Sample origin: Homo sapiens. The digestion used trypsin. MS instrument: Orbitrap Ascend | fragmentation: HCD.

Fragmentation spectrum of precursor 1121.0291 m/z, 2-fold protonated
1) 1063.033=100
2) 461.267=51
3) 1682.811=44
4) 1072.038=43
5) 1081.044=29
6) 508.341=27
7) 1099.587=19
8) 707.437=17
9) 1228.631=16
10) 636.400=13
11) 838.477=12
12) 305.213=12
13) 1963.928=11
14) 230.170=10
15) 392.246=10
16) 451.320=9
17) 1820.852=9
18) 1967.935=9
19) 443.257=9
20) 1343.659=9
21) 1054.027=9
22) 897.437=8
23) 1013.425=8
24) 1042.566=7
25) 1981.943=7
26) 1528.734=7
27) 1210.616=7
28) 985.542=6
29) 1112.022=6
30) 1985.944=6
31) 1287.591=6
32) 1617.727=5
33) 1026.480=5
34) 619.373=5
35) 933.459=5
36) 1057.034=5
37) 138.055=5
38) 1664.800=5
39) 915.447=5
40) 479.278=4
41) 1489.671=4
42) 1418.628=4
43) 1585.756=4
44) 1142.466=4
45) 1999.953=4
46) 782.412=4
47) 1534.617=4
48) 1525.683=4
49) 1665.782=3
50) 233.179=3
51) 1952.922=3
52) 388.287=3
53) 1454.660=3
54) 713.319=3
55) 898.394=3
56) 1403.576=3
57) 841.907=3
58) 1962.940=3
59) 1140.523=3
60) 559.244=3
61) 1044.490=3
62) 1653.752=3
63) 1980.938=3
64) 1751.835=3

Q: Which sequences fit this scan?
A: [+304.2071]-SS[+79.9663]PGGQDEGGFMAQGK[+304.2071]
Confidence in the match: very strong, 99%
Runners-up: nothing close

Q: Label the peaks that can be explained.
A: 305.213 cleaved tag; 392.246 b(1)+; 451.320 y(1)+; 461.267 b(2)-H3PO4+; 508.341 y(2)+; 559.244 b(2)+; 619.373 y(3)-NH3+; 636.400 y(3)+; 707.437 y(4)+; 713.319 b(4)+; 838.477 y(5)+; 841.907 y(14)++; 898.394 b(6)+; 915.447 b(7)-H3PO4+; 985.542 y(6)+; 1013.425 b(7)+; 1042.566 y(7)+; 1044.490 b(8)-H3PO4+; 1072.038 prec-H3PO4++; 1099.587 y(8)+; 1112.022 prec-H2O++; 1142.466 b(8)+; 1210.616 y(9)-H2O+; 1228.631 y(9)+; 1343.659 y(10)+; 1403.576 b(11)+; 1528.734 y(12)+; 1534.617 b(12)+; 1585.756 y(13)+; 1664.800 y(14)-H2O+; 1665.782 y(14)-NH3+; 1682.811 y(14)+; 1751.835 y(15)-H3PO4+

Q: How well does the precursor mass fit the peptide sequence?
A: Calculated m/z 1121.0288 implies an error of +0.3 ppm.

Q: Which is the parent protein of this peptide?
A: Paxillin (PXN, P49023), residues 302 to 317.

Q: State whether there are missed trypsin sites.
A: Missed cleavages: none.